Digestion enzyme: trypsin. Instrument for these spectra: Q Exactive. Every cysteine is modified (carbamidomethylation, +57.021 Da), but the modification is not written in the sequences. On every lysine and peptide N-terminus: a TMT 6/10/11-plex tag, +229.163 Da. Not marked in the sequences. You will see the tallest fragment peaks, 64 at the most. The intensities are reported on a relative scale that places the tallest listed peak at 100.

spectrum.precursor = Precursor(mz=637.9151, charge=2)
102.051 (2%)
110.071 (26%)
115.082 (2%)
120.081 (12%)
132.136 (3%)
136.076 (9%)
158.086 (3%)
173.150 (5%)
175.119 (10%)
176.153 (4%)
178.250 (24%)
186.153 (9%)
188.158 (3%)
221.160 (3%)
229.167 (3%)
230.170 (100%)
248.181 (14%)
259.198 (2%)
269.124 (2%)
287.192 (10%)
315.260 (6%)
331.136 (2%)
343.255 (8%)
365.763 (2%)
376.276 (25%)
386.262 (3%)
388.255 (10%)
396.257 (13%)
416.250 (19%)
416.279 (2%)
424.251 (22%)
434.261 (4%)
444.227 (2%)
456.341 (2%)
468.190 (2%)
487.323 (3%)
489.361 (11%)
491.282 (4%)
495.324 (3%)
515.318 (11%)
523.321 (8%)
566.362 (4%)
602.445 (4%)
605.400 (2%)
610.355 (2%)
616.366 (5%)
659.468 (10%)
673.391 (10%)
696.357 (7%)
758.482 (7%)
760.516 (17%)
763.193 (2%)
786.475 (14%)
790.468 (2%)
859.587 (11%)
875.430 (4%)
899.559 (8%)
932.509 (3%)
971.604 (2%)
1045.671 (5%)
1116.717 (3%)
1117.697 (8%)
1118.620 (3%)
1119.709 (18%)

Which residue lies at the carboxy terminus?
Lysine [K].

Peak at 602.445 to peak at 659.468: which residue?
The step is 57.023; glycine (G) has residue mass 57.021 and matches it.

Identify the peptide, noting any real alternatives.
WVTGLLK - confident

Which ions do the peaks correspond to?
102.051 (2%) ?
110.071 (26%) ?
115.082 (2%) ?
120.081 (12%) ?
132.136 (3%) ?
136.076 (9%) ?
158.086 (3%) ?
173.150 (5%) ?
175.119 (10%) ?
176.153 (4%) ?
178.250 (24%) ?
186.153 (9%) ?
188.158 (3%) ?
221.160 (3%) ?
229.167 (3%) ?
230.170 (100%) cleaved tag
248.181 (14%) ?
259.198 (2%) ?
269.124 (2%) ?
287.192 (10%) ?
315.260 (6%) ?
331.136 (2%) ?
343.255 (8%) ?
365.763 (2%) ?
376.276 (25%) y1
386.262 (3%) ?
388.255 (10%) a1
396.257 (13%) ?
416.250 (19%) b1
416.279 (2%) ?
424.251 (22%) ?
434.261 (4%) ?
444.227 (2%) ?
456.341 (2%) ?
468.190 (2%) ?
487.323 (3%) a2
489.361 (11%) y2
491.282 (4%) ?
495.324 (3%) ?
515.318 (11%) b2
523.321 (8%) ?
566.362 (4%) ?
602.445 (4%) y3
605.400 (2%) ?
610.355 (2%) ?
616.366 (5%) b3
659.468 (10%) y4
673.391 (10%) b4
696.357 (7%) ?
758.482 (7%) a5
760.516 (17%) y5
763.193 (2%) ?
786.475 (14%) b5
790.468 (2%) ?
859.587 (11%) y6
875.430 (4%) ?
899.559 (8%) b6
932.509 (3%) ?
971.604 (2%) ?
1045.671 (5%) ?
1116.717 (3%) ?
1117.697 (8%) ?
1118.620 (3%) ?
1119.709 (18%) ?

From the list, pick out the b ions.
b1, b2, b3, b4, b5 and b6.